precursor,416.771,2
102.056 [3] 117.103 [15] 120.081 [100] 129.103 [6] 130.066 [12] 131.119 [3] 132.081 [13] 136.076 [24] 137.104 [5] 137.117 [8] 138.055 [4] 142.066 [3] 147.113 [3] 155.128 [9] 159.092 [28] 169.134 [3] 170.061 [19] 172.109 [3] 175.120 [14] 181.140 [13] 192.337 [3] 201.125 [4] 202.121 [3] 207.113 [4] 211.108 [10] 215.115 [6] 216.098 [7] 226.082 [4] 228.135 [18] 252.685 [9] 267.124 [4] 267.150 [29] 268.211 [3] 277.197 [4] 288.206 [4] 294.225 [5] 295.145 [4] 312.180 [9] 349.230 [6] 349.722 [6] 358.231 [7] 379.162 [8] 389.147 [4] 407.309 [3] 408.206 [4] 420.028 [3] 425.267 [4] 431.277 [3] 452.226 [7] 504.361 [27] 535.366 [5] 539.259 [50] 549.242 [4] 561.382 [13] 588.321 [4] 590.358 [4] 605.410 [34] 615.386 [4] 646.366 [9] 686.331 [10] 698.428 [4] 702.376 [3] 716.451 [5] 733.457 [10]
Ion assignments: y_1 at 181.14, y_2 at 294.23, y_3 at 407.31, y_4 at 504.36, y_4^2+ at 252.69, y_5 at 605.41, b_2 at 228.14, y_2-NH3 at 277.20, y_6-H2O^2+ at 358.23, b_2-NH3 at 211.11
Candidate sequences:
1. VQTPLLR[Label:13C(6)] (confident)
Modifications: a heavy SILAC label on R7
Theoretical neutral mass: 831.5274 Da
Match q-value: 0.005
Protein match: Septin-9 (SEPTIN9, Q9UHD8)
Location: 47-53
Protein's organism: Homo sapiens
Neutral mass: 831.527 Da
Order not shown by the fragments: V1-Q2

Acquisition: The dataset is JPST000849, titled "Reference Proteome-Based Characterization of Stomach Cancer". Species sampled: Homo sapiens. Conditions of this sample: strain: MKN-74; material: cells; health: stomach cancer; fraction: fraction 7. Digestion of the proteins employed trypsin. Peptides were fragmented with HCD and the spectra were recorded on Q Exactive.